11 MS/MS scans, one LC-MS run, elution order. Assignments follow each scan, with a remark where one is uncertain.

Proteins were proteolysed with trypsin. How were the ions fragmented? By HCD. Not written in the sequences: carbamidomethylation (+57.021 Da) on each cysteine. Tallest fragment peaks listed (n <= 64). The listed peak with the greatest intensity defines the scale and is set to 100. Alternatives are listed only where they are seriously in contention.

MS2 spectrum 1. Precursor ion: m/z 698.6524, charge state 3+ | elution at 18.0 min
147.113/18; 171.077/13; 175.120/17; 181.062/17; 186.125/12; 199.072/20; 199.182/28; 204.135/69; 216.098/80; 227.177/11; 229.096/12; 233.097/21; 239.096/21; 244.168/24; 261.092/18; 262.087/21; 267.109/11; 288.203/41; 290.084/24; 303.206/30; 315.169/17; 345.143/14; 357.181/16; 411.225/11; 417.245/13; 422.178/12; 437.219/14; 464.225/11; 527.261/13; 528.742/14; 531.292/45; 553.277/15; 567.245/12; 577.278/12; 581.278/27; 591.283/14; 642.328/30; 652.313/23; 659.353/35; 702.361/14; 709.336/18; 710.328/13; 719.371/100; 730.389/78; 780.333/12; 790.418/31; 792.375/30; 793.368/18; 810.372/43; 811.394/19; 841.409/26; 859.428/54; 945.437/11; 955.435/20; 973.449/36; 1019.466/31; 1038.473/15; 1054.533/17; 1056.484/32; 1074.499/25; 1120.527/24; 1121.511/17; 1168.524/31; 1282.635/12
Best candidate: SQVEHAGTYTCEAQNNVGK via the M+1 peak, probability 99%
Modifications: only the fixed ones
Neutral mass: 2092.935 Da (M+1 peak)
Matched peaks: 147.113 -> y1, 204.135 -> y2, 303.206 -> y3, 417.245 -> y4, 531.292 -> y5, 659.353 -> y6, 730.389 -> y7, 859.428 -> y8, 1019.466 -> y9, 1120.527 -> y10, 216.098 -> b2, 315.169 -> b3, 581.278 -> b5, 652.313 -> b6, 709.336 -> b7, 810.372 -> b8, 973.449 -> b9, 1074.499 -> b10, 186.125 -> y2-H2O, 642.328 -> y6-NH3, 357.181 -> y7-NH3²⁺, 841.409 -> y8-H2O, 199.072 -> b2-NH3, 792.375 -> b8-H2O, 793.368 -> b8-NH3, 955.435 -> b9-H2O, 1056.484 -> b10-H2O, 528.742 -> b10-H2O²⁺, 553.277 -> a5, 229.096 -> NN internal, 262.087 -> TC internal, 267.109 -> EH internal, 290.084 -> CE internal, 437.219 -> VEHA internal

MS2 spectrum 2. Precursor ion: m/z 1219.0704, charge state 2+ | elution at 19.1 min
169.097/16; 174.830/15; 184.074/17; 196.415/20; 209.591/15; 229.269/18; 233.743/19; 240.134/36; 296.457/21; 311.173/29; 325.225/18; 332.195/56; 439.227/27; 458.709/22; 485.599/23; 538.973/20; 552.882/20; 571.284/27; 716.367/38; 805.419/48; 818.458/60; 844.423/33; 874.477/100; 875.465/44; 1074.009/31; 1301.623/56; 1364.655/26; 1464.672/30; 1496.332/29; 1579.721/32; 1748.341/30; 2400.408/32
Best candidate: YGAPAAAQQNYSQNQQQQQGQK via the M+1 peak, probability 35% / YGAPAAAQQN[+0.9840]YSQNQQQQQGQK, probability 25%
The 1 Da shift has two readings: isotope or deamidation.
Neutral mass: 2436.126 Da (M+1 peak)
Matched peaks (top candidate): 332.195 -> y3, 716.367 -> y6, 844.423 -> y7, 1301.623 -> y11, 1464.672 -> b14, 571.284 -> y5-NH3, 240.134 -> APA internal, 311.173 -> APAA internal

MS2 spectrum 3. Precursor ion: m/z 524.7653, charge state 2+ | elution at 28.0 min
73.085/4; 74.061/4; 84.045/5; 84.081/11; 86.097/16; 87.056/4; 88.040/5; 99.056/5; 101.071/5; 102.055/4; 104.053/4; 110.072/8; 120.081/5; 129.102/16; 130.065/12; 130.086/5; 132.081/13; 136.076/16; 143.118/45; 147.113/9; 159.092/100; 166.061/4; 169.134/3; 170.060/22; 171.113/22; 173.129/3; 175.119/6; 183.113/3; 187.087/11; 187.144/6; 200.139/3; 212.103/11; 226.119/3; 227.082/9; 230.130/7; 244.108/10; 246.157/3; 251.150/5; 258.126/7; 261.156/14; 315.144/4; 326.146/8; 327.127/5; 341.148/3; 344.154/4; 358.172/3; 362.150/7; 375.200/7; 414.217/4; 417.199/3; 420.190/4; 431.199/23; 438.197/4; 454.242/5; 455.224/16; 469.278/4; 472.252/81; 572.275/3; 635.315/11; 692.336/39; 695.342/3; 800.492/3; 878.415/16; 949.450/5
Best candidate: VAWGYPNNK, probability 99%
Modifications: none
Precursor mass error: +2.2 ppm
Neutral mass: 1047.516 Da
Matched peaks: 147.113 -> y1, 261.156 -> y2, 375.200 -> y3, 472.252 -> y4, 635.315 -> y5, 692.336 -> y6, 878.415 -> y7, 949.450 -> y8, 171.113 -> b2, 414.217 -> b4, 129.102 -> y1-H2O, 130.086 -> y1-NH3, 358.172 -> y3-NH3, 454.242 -> y4-H2O, 455.224 -> y4-NH3, 431.199 -> y7-NH3²⁺, 143.118 -> a2, 212.103 -> PN internal, 230.130 -> AW-CO internal, 244.108 -> WG internal, 258.126 -> AW internal, 315.144 -> AWG internal, 326.146 -> PNN internal, 84.081 -> imm. K-NH3, 87.056 -> imm. N, 136.076 -> imm. Y, 159.092 -> imm. W

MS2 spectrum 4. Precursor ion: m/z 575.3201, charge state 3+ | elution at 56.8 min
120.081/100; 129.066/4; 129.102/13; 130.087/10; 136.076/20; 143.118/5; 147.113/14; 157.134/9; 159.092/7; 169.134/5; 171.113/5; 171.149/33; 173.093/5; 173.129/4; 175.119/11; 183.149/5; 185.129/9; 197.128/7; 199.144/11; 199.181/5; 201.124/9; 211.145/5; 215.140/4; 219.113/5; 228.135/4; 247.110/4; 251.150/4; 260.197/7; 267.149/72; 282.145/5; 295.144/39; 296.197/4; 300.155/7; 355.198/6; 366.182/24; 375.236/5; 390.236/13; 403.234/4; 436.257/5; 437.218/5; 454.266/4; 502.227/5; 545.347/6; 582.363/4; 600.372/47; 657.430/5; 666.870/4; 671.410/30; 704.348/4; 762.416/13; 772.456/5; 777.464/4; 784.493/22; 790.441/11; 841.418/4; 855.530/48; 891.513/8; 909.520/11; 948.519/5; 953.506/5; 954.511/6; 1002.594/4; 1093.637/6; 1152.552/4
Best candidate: VADAAINIYSSAAVLSR via the M+3 peak, probability 40% / TLVMNALAFKESASIK via the M+1 peak, probability 5%
Another sequence also explains some of the peaks.
Neutral mass: 1722.938 Da (M+3 peak)
Matched peaks (top candidate): 175.119 -> y1, 375.236 -> y3, 545.347 -> y5, 790.441 -> y8, 953.506 -> y9, 171.113 -> b2, 143.118 -> a2, 136.076 -> imm. Y, 954.511 -> y9 isotope

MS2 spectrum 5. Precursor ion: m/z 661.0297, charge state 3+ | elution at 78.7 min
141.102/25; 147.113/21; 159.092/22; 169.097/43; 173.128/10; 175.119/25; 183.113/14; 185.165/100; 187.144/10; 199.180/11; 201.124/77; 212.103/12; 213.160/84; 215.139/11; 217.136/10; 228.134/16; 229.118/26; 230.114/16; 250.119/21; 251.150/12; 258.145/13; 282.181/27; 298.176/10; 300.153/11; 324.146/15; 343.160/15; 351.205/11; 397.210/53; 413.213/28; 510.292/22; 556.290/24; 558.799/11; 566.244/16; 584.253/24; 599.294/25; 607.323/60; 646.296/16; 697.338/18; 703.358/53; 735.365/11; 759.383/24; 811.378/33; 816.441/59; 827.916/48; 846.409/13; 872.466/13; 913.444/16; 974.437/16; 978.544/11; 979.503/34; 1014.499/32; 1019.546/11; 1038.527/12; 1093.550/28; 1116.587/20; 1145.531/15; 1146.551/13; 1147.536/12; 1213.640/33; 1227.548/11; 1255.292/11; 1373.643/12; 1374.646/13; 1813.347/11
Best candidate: LVLPALDLMTNTVWHEK via the M+1 peak, probability 99%
Modifications: none
Neutral mass: 1980.067 Da (M+1 peak)
Matched peaks: 147.113 -> y1, 413.213 -> y3, 599.294 -> y4, 300.153 -> y4²⁺, 913.444 -> y7, 1014.499 -> y8, 1145.531 -> y9, 1373.643 -> y11, 827.916 -> y14²⁺, 213.160 -> b2, 258.145 -> y2-H2O, 735.365 -> y12-NH3²⁺, 185.165 -> a2, 282.181 -> LPA internal, 397.210 -> PALD internal, 510.292 -> PALDL internal, 159.092 -> imm. W, 1374.646 -> y11 isotope

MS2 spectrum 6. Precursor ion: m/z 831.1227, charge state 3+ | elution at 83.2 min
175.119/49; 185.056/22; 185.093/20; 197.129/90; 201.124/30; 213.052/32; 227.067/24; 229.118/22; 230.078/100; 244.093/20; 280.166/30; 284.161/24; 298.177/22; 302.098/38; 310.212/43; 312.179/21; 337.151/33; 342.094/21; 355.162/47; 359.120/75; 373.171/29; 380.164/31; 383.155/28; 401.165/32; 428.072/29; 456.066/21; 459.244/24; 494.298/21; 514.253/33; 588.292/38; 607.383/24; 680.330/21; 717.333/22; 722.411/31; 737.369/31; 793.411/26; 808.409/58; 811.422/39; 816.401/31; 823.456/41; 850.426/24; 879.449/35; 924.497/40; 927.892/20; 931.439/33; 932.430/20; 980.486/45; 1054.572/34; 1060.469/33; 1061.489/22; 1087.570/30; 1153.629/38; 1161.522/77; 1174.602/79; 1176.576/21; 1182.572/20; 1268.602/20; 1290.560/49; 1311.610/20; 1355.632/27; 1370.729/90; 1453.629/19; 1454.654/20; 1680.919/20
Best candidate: EDGVLPSIPVLPVSYTTGYEILK via the M+1 peak, probability 90%
Modifications: none
Neutral mass: 2490.346 Da (M+1 peak)
Matched peaks: 722.411 -> y6, 823.456 -> y7, 924.497 -> y8, 1087.570 -> y9, 1174.602 -> y10, 1370.729 -> y12, 302.098 -> b3, 401.165 -> b4, 514.253 -> b5, 811.422 -> b8, 227.067 -> b2-H2O, 383.155 -> b4-H2O, 680.330 -> b7-H2O, 793.411 -> b8-H2O, 373.171 -> a4, 280.166 -> LPS-H2O internal, 284.161 -> PVS internal, 298.177 -> LPS internal, 310.212 -> VLP internal, 494.298 -> PSIPV internal, 607.383 -> PSIPVL internal

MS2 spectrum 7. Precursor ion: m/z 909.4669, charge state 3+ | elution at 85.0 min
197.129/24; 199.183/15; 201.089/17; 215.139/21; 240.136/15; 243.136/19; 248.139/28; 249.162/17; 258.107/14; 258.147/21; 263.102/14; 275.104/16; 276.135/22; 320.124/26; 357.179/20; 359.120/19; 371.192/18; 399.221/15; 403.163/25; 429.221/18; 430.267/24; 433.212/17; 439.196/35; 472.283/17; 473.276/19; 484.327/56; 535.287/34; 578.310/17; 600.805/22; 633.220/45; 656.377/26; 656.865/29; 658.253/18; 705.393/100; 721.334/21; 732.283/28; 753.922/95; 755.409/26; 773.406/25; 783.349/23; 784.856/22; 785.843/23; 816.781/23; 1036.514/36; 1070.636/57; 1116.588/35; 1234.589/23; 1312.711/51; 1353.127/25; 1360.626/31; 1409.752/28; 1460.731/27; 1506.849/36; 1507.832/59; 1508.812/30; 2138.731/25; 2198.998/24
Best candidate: QFYFFDAGEIPPPVIMVQHVSFR via the M+2 peak, probability 90%
Modifications: none
Neutral mass: 2725.379 Da (M+2 peak)
Matched peaks: 773.406 -> y6, 1116.588 -> y9, 1312.711 -> y11, 656.865 -> y11²⁺, 1409.752 -> y12, 705.393 -> y12²⁺, 1506.849 -> y13, 753.922 -> y13²⁺, 276.135 -> b2, 439.196 -> b3, 755.409 -> y6-H2O, 248.139 -> a2, 258.107 -> AGE internal, 371.192 -> AGEI internal

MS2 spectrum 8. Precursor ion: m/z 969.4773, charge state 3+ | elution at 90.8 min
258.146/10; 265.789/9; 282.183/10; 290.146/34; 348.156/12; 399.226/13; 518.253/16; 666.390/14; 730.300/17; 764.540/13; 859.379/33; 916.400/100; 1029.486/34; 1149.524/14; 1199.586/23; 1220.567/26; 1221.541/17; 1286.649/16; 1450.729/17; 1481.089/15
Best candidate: MKPALADVVCEIYESGLLGPEDLDDR via the M+1 peak, probability 60%
Neutral mass: 2905.410 Da (M+1 peak)
Matched peaks: 290.146 -> y2, 518.253 -> y4, 859.379 -> y7, 916.400 -> y8, 1029.486 -> y9, 1199.586 -> y11, 258.146 -> SGL internal, 282.183 -> PAL internal, 399.226 -> LADV internal

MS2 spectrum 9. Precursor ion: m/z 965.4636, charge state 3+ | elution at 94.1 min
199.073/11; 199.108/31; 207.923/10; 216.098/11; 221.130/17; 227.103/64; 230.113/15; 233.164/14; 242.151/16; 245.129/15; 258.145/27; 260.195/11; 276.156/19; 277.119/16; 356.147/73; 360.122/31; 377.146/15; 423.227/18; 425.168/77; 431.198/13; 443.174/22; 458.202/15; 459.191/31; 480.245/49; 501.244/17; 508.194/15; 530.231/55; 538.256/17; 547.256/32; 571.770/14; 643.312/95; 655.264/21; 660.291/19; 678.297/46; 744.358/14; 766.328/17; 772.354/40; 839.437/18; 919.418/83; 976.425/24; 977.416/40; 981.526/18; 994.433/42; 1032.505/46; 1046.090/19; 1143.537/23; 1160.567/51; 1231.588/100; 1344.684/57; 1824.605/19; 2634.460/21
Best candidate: QTM[+15.9949]VAMSQTPEESLLAQLFEYGFEK via the M+1 peak, probability 99%
Modifications: oxidation on M3
Neutral mass: 2893.369 Da (M+1 peak)
Matched peaks: 276.156 -> y2, 423.227 -> y3, 480.245 -> y4, 643.312 -> y5, 772.354 -> y6, 919.418 -> y7, 1032.505 -> y8, 1160.567 -> y9, 1231.588 -> y10, 1344.684 -> y11, 230.113 -> b2, 377.146 -> b3, 547.256 -> b5, 678.297 -> b6, 994.433 -> b9, 258.145 -> y2-H2O, 1143.537 -> y9-NH3, 571.770 -> y9-H2O²⁺, 360.122 -> b3-NH3, 458.202 -> b4-H2O, 459.191 -> b4-NH3, 530.231 -> b5-NH3, 660.291 -> b6-H2O, 976.425 -> b9-H2O, 977.416 -> b9-NH3, 199.108 -> TP internal, 216.098 -> SQ internal, 227.103 -> PE internal, 242.151 -> QL internal, 277.119 -> FE internal, 356.147 -> PEE internal, 443.174 -> PEES internal

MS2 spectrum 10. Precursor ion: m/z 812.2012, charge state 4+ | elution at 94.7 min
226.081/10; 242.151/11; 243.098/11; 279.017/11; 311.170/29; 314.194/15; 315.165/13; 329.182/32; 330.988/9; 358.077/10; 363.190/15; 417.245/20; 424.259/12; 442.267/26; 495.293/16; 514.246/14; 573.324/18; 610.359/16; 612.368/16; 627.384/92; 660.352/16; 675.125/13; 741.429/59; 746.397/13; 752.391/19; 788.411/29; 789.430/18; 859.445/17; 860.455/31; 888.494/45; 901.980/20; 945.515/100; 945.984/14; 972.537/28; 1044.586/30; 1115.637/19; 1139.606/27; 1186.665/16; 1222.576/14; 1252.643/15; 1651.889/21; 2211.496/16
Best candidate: ISQILAVENPTSVEIHDVLAAVGFNPLLER via the M+1 peak, probability 85%
Modifications: none
Neutral mass: 3244.776 Da (M+1 peak)
Matched peaks: 417.245 -> y3, 627.384 -> y5, 314.194 -> y5²⁺, 741.429 -> y6, 888.494 -> y7, 945.515 -> y8, 1044.586 -> y9, 1115.637 -> y10, 1186.665 -> y11, 329.182 -> b3, 442.267 -> b4, 610.359 -> y5-NH3, 311.170 -> b3-H2O, 424.259 -> b4-H2O, 242.151 -> QI internal

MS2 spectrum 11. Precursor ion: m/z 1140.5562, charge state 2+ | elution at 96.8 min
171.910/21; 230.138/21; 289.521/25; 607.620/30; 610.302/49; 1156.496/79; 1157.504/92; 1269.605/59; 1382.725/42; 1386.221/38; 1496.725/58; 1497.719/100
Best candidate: FGGNFFINLLGTWSDNTGYR via the M+1 peak, probability 60%
Neutral mass: 2279.098 Da (M+1 peak)
Matched peaks: 610.302 -> y5, 1156.496 -> y10, 1269.605 -> y11, 1496.725 -> y13, 1157.504 -> y10 isotope, 1497.719 -> y13 isotope